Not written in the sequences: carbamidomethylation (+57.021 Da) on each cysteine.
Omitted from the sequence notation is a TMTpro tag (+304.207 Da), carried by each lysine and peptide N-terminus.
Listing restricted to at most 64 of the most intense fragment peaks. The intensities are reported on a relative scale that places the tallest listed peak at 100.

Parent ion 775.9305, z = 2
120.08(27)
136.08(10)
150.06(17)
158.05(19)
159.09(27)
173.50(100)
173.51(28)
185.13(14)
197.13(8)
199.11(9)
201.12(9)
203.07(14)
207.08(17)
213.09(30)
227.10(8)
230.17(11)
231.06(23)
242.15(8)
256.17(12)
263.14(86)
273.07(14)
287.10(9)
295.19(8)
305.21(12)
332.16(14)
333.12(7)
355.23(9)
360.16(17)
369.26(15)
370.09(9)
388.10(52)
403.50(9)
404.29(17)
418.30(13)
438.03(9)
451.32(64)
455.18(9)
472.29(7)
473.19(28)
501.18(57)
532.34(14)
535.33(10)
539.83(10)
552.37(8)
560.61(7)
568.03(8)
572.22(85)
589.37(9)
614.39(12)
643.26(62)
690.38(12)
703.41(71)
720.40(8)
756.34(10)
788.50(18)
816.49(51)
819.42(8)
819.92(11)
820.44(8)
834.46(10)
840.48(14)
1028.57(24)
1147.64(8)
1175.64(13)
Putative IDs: {"VGAGNLPDFLPF": 0.99}
Elemental formula: C68[13C]7H112N14[15N]2O19 | Monoisotopic mass: 1549.8465 Da | Bonds covered: 8 of 11 | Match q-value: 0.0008 | Neutral mass: 1549.846 Da | Order not shown by the fragments: G2-A3, P7-D8, P11-F12
Interpreted peaks:
m/z 120.08: imm. F
m/z 263.14: y2
m/z 305.21: whole tag
m/z 360.16: PDF internal
m/z 404.29: b1
m/z 532.34: b3
m/z 589.37: b4
m/z 703.41: b5
m/z 788.50: a6
m/z 816.49: b6
m/z 1028.57: b8
m/z 1175.64: b9

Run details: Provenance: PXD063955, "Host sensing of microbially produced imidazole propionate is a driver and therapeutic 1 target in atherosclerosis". The material is from Mus musculus. The protease used was trypsin. Note that the data were acquired on Orbitrap Fusion with HCD fragmentation.